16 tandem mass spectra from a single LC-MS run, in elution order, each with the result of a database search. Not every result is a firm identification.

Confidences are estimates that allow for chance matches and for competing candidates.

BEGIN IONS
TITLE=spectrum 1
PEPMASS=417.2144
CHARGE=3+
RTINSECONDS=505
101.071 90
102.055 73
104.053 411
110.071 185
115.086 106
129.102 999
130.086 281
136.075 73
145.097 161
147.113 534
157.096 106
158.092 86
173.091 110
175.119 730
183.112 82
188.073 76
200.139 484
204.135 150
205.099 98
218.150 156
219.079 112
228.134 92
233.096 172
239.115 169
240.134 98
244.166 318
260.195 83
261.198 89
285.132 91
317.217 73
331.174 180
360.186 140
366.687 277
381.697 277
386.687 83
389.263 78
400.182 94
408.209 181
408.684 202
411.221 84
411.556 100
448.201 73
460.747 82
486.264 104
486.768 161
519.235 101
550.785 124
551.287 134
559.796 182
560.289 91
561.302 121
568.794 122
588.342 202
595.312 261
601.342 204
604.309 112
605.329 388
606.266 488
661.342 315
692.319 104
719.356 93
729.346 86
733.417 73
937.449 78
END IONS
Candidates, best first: {"MEQQKPYTPK": "99%"}
Modified residues: none; Intensity explained: 34%
Ion assignments: y1 = 147.113 | y2 = 244.166 | y5 = 605.329 | y6 = 733.417 | y9(2+) = 559.796 | y1-H2O = 129.102 | y1-NH3 = 130.086 | y8-H2O(2+) = 486.264 | y9-H2O(2+) = 550.785 | y9-NH3(2+) = 551.287 | a2 = 233.096 | Imm-Q = 101.071 | Imm-E = 102.055 | Imm-M = 104.053 | Imm-Y = 136.075

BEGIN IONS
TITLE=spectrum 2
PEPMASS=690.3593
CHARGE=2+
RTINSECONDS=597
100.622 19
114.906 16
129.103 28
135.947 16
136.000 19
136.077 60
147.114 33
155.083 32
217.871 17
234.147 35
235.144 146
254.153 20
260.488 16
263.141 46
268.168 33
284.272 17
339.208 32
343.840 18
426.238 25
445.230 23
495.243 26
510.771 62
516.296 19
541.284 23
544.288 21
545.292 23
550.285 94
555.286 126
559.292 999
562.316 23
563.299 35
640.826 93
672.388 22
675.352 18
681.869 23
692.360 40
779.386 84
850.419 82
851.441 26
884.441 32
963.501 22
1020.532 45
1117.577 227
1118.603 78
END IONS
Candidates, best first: not identified

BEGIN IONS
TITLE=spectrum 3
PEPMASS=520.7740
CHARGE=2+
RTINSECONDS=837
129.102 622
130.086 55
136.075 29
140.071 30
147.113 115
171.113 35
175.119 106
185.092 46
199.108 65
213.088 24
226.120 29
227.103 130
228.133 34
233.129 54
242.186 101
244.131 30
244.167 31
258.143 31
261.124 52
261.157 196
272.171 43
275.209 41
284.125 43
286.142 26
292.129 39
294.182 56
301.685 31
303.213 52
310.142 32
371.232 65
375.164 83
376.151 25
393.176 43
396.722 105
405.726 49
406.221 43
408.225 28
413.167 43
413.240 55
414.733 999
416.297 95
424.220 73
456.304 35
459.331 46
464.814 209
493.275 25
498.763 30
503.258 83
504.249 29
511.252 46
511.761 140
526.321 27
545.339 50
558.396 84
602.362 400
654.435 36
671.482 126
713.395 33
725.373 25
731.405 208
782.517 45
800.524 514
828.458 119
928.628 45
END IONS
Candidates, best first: none found
Several fragments fit a peptide of similar m/z: LKEIVALKK/2 at m/z 521.36, with y1 = 147.113 | b2 = 242.186 | y2 = 275.209 | b3 = 371.232 | y4 = 459.331 | y5 = 558.396 | y6 = 671.482 | y7 = 800.524

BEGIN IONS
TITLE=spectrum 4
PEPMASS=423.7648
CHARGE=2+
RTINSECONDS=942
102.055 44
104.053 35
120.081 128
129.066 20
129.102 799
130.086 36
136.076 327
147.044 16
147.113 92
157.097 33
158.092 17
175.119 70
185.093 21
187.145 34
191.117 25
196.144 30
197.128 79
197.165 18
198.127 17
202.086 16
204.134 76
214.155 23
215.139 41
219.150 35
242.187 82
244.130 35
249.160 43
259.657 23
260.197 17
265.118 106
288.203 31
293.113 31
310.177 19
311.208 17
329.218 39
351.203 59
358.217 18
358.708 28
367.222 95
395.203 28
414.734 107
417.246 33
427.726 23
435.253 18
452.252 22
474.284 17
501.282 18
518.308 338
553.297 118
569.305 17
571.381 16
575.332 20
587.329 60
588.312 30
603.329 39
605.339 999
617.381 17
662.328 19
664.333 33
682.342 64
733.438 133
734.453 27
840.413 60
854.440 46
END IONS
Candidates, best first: {"LKSVIMR": "55%", "another sequence or form": "45%"}
Ion assignments: y1 = 175.119 | y4 = 518.308 | y4(2+) = 259.657 | y5 = 605.339 | y6 = 733.438 | y6(2+) = 367.222 | b2 = 242.187 | b3 = 329.218 | y1-NH3 = 158.092 | y4-NH3 = 501.282 | y5-H2O = 587.329 | y5-NH3 = 588.312 | y6-H2O(2+) = 358.217 | y6-NH3(2+) = 358.708 | b3-H2O = 311.208 | Imm-M = 104.053

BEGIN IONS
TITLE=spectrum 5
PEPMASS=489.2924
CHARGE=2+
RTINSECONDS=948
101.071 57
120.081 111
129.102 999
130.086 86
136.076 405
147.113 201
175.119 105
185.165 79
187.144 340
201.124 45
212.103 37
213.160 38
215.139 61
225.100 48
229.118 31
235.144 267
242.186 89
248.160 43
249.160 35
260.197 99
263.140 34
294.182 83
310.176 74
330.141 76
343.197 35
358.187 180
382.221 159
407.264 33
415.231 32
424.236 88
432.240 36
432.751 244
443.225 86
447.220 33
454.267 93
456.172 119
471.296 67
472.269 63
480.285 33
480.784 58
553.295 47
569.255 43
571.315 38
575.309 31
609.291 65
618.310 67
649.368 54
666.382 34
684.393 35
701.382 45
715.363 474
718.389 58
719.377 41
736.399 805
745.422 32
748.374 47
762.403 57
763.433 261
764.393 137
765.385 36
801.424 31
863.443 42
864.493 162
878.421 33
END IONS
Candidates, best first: {"LKSNQLFK": "95%"}
Modified residues: none; Intensity explained: 46%
Ion assignments: y1 = 147.113 | y2 = 294.182 | y3 = 407.264 | y5 = 649.368 | y6 = 736.399 | y7 = 864.493 | y7(2+) = 432.751 | b2 = 242.186 | b5 = 571.315 | b6 = 684.393 | y1-H2O = 129.102 | y1-NH3 = 130.086 | y6-H2O = 718.389 | y6-NH3 = 719.377 | y7-NH3(2+) = 424.236 | b6-H2O = 666.382 | precursor-H2O(2+) = 480.285 | precursor-NH3(2+) = 480.784 | internal-SNQ = 330.141 | internal-SNQL = 443.225 | Imm-Q = 101.071 | Imm-F = 120.081

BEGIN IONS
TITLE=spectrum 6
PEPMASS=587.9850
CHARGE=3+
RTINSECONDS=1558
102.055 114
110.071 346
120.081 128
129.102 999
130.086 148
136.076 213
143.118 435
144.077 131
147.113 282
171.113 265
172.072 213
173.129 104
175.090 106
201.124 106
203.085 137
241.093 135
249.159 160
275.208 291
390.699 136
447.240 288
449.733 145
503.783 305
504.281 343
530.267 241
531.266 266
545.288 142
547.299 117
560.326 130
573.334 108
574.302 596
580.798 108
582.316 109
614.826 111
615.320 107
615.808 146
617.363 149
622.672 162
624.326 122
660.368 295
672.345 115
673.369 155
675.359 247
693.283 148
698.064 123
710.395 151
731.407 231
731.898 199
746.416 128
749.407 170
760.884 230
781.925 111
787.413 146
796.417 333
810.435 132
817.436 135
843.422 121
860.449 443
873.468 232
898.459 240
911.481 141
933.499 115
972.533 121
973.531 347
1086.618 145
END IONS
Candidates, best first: {"KIYEFAVTHVPQAMK": "99%"}
Modified residues: none; Intensity explained: 33%
Ion assignments: y1 = 147.113 | y5 = 574.302 | y6 = 673.369 | y7 = 810.435 | y8 = 911.481 | y11(2+) = 614.826 | y13(2+) = 760.884 | y14(2+) = 817.436 | b9(2+) = 545.288 | y1-H2O = 129.102 | y1-NH3 = 130.086 | y8-H2O(2+) = 447.240 | precursor-NH3(3+) = 582.316 | Imm-E = 102.055 | Imm-H = 110.071 | Imm-F = 120.081 | Imm-Y = 136.076
Apparently also in the isolation window: NGSLLFRPGGHGALIENLNDKK/4 at m/z 588.32, with b2 = 172.072 | y2 = 275.208 | y4 = 504.281 | y5 = 617.363 | y6 = 731.407 | y7 = 860.449 | y8 = 973.531 | y9 = 1086.618

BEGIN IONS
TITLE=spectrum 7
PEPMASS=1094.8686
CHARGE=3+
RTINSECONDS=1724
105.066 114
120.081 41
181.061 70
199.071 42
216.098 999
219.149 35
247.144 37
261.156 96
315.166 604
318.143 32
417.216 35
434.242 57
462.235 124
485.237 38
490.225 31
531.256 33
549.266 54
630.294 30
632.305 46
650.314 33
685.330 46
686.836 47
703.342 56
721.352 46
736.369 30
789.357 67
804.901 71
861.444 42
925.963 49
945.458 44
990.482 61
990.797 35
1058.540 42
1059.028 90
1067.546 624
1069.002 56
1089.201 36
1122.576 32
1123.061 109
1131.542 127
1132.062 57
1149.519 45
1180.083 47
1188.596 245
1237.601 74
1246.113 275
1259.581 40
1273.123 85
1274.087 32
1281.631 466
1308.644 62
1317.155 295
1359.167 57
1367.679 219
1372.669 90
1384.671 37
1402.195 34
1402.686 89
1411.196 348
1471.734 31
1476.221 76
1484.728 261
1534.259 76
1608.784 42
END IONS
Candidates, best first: {"SQVFSTAADNQPSVEIHVLQGERPMANDNK": "99%"}
Modified residues: none; Intensity explained: 86%
Ion assignments: y2 = 261.156 | y4 = 490.225 | y7 = 789.357 | y8 = 945.458 | y11 = 1259.581 | y11(2+) = 630.294 | y12 = 1372.669 | y12(2+) = 686.836 | y13 = 1471.734 | y13(2+) = 736.369 | y14 = 1608.784 | y14(2+) = 804.901 | y15(2+) = 861.444 | y16(2+) = 925.963 | y19(2+) = 1067.546 | y21(2+) = 1188.596 | y22(2+) = 1246.113 | y23(2+) = 1281.631 | y24(2+) = 1317.155 | y25(2+) = 1367.679 | y26(2+) = 1411.196 | y27(2+) = 1484.728 | y28(2+) = 1534.259 | b2 = 216.098 | b3 = 315.166 | b4 = 462.235 | b5 = 549.266 | b6 = 650.314 | b7 = 721.352 | b11 = 1149.519 | y19-H2O(2+) = 1058.540 | y19-NH3(2+) = 1059.028 | y20-H2O(2+) = 1122.576 | y20-NH3(2+) = 1123.061 | y21-NH3(2+) = 1180.083 | y22-NH3(2+) = 1237.601 | y23-NH3(2+) = 1273.123 | b2-NH3 = 199.071 | b5-H2O = 531.256 | b6-H2O = 632.305 | b7-H2O = 703.342 | a4 = 434.242 | precursor-NH3(3+) = 1089.201 | internal-VF-CO = 219.149 | internal-VF = 247.144 | Imm-F = 120.081

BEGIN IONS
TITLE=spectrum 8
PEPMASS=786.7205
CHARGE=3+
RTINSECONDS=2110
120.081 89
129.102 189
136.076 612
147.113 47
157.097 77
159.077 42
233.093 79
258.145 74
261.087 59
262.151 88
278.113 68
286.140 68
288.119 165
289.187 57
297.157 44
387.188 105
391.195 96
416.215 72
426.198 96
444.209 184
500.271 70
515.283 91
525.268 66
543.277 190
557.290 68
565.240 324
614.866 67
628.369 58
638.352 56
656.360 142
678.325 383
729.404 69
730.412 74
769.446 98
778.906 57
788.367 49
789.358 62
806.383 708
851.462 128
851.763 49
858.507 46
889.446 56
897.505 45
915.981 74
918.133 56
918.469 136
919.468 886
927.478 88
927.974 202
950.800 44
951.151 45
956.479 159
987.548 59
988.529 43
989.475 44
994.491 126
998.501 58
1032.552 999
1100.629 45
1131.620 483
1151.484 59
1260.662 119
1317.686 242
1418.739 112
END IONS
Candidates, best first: unassigned

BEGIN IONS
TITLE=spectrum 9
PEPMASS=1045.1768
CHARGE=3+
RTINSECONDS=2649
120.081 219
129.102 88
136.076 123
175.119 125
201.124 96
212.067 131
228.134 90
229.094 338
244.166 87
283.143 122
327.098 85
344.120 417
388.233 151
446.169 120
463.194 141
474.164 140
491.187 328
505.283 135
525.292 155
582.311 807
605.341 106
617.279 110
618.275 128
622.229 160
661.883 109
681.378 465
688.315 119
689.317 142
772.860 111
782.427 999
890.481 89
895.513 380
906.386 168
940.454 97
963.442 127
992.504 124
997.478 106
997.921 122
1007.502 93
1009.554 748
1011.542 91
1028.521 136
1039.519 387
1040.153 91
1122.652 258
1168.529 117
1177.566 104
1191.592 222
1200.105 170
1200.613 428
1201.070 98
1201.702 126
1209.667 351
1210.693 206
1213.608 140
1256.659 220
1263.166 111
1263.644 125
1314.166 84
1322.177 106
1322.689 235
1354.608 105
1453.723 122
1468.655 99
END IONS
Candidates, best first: unassigned

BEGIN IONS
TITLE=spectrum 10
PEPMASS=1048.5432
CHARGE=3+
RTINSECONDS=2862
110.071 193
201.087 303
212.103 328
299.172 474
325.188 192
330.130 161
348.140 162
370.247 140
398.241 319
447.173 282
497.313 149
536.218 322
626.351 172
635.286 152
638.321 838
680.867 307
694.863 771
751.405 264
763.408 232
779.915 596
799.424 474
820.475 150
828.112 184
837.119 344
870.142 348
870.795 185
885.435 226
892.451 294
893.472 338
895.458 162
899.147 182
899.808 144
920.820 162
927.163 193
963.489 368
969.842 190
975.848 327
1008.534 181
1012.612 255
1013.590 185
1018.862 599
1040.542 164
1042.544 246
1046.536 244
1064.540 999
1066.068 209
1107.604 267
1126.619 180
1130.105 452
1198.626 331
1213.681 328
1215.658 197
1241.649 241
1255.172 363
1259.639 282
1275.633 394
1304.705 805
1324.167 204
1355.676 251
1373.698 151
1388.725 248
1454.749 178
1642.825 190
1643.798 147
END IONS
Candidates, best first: {"IGQVVEHEATPNILGMVNKVEHLVSTEEA": "99%"}
Modified residues: none; Intensity explained: 67%
Ion assignments: y3 = 348.140 | y5 = 536.218 | y6 = 635.286 | y8 = 885.435 | y11 = 1241.649 | y12 = 1355.676 | y13 = 1454.749 | y15 = 1642.825 | y19(2+) = 1040.542 | y23(2+) = 1259.639 | y24(2+) = 1324.167 | y25(2+) = 1373.698 | b3 = 299.172 | b4 = 398.241 | b5 = 497.313 | b6 = 626.351 | b7 = 763.408 | b8 = 892.451 | b9 = 963.489 | b10 = 1064.540 | b12 = 1275.633 | b12(2+) = 638.321 | b13 = 1388.725 | b13(2+) = 694.863 | b14(2+) = 751.405 | b15(2+) = 779.915 | b21(2+) = 1130.105 | b22(2+) = 1198.626 | b23(2+) = 1255.172 | b24(2+) = 1304.705 | y2-H2O = 201.087 | y3-H2O = 330.130 | b10-H2O = 1046.536 | a4 = 370.247 | precursor-H2O(3+) = 1042.544 | internal-PN = 212.103 | internal-PNI = 325.188 | internal-STEE = 447.173 | Imm-H = 110.071

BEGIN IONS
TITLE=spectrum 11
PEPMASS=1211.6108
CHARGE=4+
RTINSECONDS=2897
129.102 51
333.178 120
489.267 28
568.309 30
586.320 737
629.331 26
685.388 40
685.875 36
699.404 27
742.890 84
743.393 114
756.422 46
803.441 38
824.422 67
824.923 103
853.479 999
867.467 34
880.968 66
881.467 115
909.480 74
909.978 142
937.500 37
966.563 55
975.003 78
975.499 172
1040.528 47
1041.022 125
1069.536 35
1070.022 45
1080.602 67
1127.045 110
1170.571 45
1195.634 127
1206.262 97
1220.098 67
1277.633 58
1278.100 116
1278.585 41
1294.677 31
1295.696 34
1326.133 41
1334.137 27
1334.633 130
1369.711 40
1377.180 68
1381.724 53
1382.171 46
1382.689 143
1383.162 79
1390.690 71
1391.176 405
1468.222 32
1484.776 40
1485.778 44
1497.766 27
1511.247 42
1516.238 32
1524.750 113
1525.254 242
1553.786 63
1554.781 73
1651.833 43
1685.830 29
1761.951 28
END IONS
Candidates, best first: no reliable match
Several fragments fit a peptide of similar m/z: KFEIERPEQVIDYLGMMGDSVDNIPGLPGVGEK/3 at m/z 1211.61, with y3 = 333.178 | y5 = 489.267 | y6 = 586.320 | y7 = 699.404 | y8 = 756.422 | b6 = 803.441 | y9 = 853.479 | y10 = 966.563 | y11 = 1080.602 | y12 = 1195.634 | y14 = 1381.724 | b12 = 1484.776 | y16 = 1553.786

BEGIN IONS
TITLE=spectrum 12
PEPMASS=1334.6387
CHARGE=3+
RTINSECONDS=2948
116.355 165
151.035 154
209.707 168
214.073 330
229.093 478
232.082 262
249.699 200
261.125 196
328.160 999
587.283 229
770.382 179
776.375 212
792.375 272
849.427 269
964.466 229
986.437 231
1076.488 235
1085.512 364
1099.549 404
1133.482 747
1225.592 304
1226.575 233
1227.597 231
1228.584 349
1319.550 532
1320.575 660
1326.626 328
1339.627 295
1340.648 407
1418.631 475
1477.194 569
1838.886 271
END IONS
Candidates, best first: {"NNVIEEAQGNRNPFIDNPYLATIVWGGNEAENKWE": "90%"}
Modified residues: none; Intensity explained: 43%
Ion assignments: y10 = 1133.482 | y11 = 1319.550 | y12 = 1418.631 | b2 = 229.093 | b3 = 328.160 | b11 = 1225.592 | b12 = 1339.627 | b14(2+) = 792.375 | b22-NH3(2+) = 1227.597 | internal-PY = 261.125 | internal-PFIDN = 587.283

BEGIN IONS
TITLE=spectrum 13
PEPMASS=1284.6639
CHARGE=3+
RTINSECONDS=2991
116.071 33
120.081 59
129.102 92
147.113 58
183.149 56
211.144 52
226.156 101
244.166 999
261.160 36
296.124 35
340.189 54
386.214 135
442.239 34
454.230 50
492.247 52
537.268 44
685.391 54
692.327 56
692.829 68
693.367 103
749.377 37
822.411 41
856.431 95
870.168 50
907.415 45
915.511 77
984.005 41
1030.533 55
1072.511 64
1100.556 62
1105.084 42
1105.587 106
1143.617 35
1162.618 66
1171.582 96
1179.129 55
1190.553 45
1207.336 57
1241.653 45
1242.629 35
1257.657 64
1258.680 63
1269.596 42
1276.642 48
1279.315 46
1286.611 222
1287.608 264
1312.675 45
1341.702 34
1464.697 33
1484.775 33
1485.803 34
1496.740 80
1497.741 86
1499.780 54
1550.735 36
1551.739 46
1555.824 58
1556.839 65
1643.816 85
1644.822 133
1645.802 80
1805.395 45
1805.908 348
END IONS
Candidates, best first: {"GLLGSQHYTDVDPIFPLENTVANLNIDMVGRIDPK": "99%"}
Modified residues: none; Intensity explained: 67%
Ion assignments: y1 = 147.113 | y2 = 244.166 | y6 = 685.391 | y8 = 915.511 | y9 = 1030.533 | y10 = 1143.617 | y11 = 1257.657 | y13 = 1484.775 | y14 = 1555.824 | y20(2+) = 1105.084 | b7 = 693.367 | b8 = 856.431 | b10 = 1072.511 | b11 = 1171.582 | b12 = 1286.611 | b13(2+) = 692.327 | b14 = 1496.740 | b15 = 1643.816 | b15(2+) = 822.411 | y1-H2O = 129.102 | y2-H2O = 226.156 | b12-NH3 = 1269.596 | internal-PI-CO = 183.149 | internal-PI = 211.144 | internal-IF = 261.160 | internal-PLE = 340.189 | internal-GRID = 442.239 | internal-PLEN = 454.230 | Imm-F = 120.081 | b13(2+) M+1 = 692.829 | y20(2+) M+1 = 1105.587 | b12 M+1 = 1287.608 | b14 M+1 = 1497.741 | y14 M+1 = 1556.839 | b15 M+1 = 1644.822

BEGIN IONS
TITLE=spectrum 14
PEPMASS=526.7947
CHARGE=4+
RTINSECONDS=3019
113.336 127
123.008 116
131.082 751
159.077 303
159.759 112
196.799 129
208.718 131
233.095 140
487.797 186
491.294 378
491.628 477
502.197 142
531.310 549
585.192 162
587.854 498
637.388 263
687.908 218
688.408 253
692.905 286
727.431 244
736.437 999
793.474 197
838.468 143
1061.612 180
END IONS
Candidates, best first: {"SAETMLPTVISMLDKLAKR": "90%"}
Modified residues: none; Intensity explained: 80%
Ion assignments: y8(2+) = 487.797 | y9 = 1061.612 | y9(2+) = 531.310 | y10(2+) = 587.854 | y11(2+) = 637.388 | y12(2+) = 687.908 | y13(2+) = 736.437 | y13(3+) = 491.294 | b2 = 159.077 | y13-H2O(2+) = 727.431 | b5-H2O = 502.197 | a2 = 131.082 | internal-TM = 233.095 | y13(3+) M+1 = 491.628 | y12(2+) M+1 = 688.408

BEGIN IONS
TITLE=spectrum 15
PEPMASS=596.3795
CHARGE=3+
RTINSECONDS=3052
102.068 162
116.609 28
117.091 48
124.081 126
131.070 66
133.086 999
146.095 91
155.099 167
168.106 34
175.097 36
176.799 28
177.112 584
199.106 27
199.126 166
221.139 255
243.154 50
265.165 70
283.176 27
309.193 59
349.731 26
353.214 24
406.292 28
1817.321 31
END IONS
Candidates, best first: no reliable match

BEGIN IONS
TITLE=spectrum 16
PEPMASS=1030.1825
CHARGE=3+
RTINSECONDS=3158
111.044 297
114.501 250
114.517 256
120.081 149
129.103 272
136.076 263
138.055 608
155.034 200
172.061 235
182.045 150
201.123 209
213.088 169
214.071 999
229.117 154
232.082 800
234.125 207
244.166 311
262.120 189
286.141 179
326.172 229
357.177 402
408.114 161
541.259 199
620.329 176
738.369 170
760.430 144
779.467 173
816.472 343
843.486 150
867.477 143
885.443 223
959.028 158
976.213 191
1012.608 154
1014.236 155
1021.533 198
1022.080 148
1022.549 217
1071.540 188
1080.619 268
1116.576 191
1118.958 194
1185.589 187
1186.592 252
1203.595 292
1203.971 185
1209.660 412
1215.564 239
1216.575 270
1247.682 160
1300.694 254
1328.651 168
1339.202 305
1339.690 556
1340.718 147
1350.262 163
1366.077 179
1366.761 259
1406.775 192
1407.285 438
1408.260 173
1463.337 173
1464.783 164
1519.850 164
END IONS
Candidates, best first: {"NFIALYHSGIYADPDLLNWFTTEYPK": "55%", "another sequence or form": "45%"}
Ion assignments: y2 = 244.166 | y6 = 738.369 | y7 = 885.443 | b2 = 262.120 | b10 = 1116.576 | y1-H2O = 129.103 | a2 = 234.125 | Imm-F = 120.081 | Imm-Y = 136.076

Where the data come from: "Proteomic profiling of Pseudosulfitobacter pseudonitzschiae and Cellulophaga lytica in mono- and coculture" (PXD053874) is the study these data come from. The study's record names Cellulophaga lytica and Pseudosulfitobacter pseudonitzschiae. Recorded for this sample: material: cells from agar colonies; medium: RMAR agar (1.2% agar). Peptides were produced with trypsin as the protease. Tandem mass spectra were obtained on Orbitrap Exploris 480 by means of HCD fragmentation.